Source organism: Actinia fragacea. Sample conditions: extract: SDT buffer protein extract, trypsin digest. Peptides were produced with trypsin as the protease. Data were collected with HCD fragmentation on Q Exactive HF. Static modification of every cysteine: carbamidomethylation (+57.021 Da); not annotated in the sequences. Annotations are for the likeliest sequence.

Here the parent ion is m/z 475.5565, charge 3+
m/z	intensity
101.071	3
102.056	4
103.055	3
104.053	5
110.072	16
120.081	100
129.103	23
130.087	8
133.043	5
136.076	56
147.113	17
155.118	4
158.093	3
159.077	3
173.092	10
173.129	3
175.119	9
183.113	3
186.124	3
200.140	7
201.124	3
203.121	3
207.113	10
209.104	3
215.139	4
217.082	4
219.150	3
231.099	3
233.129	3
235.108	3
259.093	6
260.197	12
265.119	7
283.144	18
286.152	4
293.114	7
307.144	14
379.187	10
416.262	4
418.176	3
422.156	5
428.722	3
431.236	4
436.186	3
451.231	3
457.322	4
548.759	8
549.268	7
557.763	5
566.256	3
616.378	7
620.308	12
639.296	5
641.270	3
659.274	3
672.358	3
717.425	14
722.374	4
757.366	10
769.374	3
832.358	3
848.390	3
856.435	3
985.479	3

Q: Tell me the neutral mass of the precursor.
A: M = (m/z − 1.00728) × 3 = 1423.648 Da.

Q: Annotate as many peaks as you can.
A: imm. E 102.056 | imm. H 110.072 | imm. F 120.081 | y1-H2O+ 129.103 | y1-NH3+ 130.087 | imm. C(cam) 133.043 | imm. Y 136.076 | y1+ 147.113 | HA internal 209.104 | EE-CO internal 231.099 | EE internal 259.093 | YE-CO internal 265.119 | a2+ 283.144 | YE internal 293.114 | y2+ 307.144 | y6++ 379.187 | y3-H2O+ 418.176 | YEE internal 422.156 | y7++ 428.722 | y3+ 436.186 | HALE internal 451.231 | y9-H2O++ 548.759 | y4+ 549.268 | y9++ 557.763 | y5+ 620.308 | y10++ 639.296 | y6+ 757.366 | y7+ 856.435 | y8+ 985.479

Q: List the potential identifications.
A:
- FYEEVHALECK	0.99